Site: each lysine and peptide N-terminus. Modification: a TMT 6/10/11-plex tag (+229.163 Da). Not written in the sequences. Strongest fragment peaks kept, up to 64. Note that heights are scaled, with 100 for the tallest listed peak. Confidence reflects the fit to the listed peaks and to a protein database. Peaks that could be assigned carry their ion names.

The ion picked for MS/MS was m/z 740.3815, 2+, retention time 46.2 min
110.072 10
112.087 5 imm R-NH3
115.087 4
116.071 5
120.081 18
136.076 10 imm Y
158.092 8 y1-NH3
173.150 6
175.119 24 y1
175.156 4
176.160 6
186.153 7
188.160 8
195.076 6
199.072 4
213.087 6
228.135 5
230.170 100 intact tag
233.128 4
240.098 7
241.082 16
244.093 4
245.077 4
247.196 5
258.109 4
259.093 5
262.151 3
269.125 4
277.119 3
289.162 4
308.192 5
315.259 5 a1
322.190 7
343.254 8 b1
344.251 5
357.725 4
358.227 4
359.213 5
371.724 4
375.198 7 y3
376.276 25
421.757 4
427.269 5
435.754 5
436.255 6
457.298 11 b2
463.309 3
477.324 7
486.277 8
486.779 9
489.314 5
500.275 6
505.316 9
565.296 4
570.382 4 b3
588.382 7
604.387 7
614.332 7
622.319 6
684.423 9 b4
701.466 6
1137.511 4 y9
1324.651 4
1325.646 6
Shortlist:
  LNLNYEEAER (good)
Formula: C61[13C]4H103N16[15N]O22; Calculated monoisotopic mass: 1478.7568 Da; Mass error: -5.6 ppm; Explained intensity: 37%; Bond coverage: 6 of 9; Measured neutral mass: 1478.748 Da

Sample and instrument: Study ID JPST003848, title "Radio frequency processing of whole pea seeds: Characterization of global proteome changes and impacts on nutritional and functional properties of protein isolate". Sample: Lathyrus oleraceus subsp. oleraceus. Experimental condition: material: seed protein isolate. Enzyme used for proteolysis: trypsin. Mass spectrometer Q Exactive, fragmentation HCD.